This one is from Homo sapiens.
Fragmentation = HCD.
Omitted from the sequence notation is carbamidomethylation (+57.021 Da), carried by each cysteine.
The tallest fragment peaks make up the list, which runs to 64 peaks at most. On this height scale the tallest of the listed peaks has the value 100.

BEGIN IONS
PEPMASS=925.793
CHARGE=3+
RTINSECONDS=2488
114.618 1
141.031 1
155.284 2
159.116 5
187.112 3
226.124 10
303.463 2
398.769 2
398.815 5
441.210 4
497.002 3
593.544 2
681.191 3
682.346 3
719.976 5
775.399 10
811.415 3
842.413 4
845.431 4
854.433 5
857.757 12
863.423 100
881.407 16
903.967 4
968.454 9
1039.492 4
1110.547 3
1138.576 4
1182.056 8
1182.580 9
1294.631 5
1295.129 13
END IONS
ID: VSHPSFVLGTVCQSHVASSLVCSTSK as its M+1 isotope (0.55)
Observed mass: 2774.357 Da (M+1 peak)
Ion assignments:
  863.42 y8-H2O
  903.97 b17^2
  968.45 y9
  1039.49 y10
  1138.58 y11
  1294.63 y24^2
  1295.13 y24^2+i